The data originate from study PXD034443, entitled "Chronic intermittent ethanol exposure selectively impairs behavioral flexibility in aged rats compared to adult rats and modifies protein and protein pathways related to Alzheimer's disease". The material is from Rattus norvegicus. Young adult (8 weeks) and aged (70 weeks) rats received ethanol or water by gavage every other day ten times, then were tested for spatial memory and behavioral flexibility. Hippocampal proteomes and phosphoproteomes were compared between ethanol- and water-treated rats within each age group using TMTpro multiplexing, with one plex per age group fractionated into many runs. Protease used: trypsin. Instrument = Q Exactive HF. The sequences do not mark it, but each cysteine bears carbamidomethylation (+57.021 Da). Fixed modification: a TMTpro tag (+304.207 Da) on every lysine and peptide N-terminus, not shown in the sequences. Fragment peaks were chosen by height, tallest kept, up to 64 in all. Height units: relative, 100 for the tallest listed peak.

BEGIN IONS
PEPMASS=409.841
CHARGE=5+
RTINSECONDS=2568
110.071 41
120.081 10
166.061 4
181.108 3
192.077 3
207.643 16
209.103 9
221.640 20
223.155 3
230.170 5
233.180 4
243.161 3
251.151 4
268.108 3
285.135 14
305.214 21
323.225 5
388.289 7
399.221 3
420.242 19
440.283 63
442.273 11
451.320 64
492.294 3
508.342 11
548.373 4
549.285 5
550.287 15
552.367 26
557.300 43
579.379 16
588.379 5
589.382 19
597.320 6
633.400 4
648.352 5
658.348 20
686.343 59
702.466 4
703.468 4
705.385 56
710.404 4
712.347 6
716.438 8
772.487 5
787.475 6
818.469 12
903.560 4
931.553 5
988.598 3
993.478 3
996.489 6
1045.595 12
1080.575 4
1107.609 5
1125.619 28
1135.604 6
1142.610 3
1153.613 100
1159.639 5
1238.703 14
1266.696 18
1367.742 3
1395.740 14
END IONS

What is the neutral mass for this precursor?
That works out to 2044.169 Da: (m/z − 1.00728) × 5.

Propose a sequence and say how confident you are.
1. REDLLNNVAHAGK (99%)

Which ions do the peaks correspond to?
110.071 = imm. H, 305.214 = intact tag, 451.320 = y1, 508.342 = y2, 579.379 = y3, 705.385 = b3, 716.438 = y4, 787.475 = y5, 818.469 = b4, 903.560 = a5, 931.553 = b5, 1045.595 = b6, 1142.610 = b7-NH3, 1159.639 = b7

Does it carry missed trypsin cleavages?
Cleavage did not occur after R1; the total is 1.